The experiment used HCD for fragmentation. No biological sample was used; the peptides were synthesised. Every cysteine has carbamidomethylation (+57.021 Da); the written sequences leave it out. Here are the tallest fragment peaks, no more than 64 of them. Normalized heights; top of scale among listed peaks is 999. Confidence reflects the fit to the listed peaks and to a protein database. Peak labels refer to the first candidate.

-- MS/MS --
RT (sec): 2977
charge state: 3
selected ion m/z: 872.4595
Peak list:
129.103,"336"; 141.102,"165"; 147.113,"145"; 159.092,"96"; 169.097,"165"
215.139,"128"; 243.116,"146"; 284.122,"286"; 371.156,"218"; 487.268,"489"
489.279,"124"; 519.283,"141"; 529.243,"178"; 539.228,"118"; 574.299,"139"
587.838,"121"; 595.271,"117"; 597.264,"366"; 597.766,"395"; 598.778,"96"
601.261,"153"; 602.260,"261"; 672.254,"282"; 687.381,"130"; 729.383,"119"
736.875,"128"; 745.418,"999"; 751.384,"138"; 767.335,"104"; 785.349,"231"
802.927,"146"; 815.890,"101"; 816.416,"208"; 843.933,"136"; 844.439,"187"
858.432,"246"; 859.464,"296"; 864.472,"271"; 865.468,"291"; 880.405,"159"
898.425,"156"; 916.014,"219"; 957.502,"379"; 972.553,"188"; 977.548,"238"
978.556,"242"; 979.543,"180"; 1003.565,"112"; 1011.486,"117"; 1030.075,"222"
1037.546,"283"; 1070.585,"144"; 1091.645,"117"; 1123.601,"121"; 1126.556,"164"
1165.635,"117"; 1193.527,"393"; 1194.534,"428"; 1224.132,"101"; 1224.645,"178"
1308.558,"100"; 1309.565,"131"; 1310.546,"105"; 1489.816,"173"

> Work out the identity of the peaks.
745.418 (y13(2+)), 487.268 (y4), 129.103 (y1-18), 859.464 (y15(2+)), 284.122 (b3), 1037.546 (y9), 672.254 (b6), 858.432 (b15(2+)), 785.349 (b7), 1030.075 (y18(2+)), 916.014 (y16(2+)), 371.156 (b4), 972.553 (y17(2+)), 1489.816 (y13), 169.097 (b2), 141.102 (a2), 1126.556 (b10), 880.405 (b8-18), 898.425 (b8), 802.927 (y14(2+)), 147.113 (y1), 519.283 (y9(2+)), 574.299 (y5), 687.381 (y6), 539.228 (b5-18), 1165.635 (y10), 767.335 (b7-18), 1224.132 (y21(2+)), 159.092 (imm W)

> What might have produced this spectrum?
PADSWDLIIDPNLKHNVLSPGWK [almost certain, 99%]